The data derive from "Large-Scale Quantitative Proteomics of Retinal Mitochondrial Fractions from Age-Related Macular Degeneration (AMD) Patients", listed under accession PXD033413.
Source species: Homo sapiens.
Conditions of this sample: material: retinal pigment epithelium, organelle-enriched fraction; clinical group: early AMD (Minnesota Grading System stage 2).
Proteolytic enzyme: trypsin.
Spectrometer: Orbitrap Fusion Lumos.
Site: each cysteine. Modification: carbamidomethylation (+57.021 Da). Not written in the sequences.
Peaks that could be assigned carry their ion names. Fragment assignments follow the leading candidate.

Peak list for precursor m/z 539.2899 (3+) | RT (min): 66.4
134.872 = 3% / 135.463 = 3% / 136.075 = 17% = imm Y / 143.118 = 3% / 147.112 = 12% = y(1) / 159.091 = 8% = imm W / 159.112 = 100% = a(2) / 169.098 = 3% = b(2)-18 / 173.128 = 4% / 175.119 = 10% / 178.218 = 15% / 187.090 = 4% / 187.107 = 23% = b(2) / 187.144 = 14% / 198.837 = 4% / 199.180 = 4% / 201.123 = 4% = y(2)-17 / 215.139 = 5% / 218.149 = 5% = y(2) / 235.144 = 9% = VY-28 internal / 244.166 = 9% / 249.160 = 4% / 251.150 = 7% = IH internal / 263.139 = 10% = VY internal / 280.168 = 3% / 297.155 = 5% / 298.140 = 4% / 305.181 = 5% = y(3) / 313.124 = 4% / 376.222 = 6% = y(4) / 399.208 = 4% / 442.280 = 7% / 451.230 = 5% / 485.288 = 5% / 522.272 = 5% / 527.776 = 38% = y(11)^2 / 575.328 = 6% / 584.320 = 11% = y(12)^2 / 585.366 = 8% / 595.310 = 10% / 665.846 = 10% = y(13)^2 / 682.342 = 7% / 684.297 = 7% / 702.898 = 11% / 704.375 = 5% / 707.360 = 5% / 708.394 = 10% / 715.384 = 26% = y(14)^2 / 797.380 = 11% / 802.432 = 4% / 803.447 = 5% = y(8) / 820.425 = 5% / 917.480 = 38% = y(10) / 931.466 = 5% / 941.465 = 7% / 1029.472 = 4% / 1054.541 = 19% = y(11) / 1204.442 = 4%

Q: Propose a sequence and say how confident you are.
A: SVVYIHGGGWALASAK (prob. 99%)

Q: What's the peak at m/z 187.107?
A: m/z 187.107 is identified as b(2), representing the first 2 residues (SV), charge 1+.

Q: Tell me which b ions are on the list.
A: b2.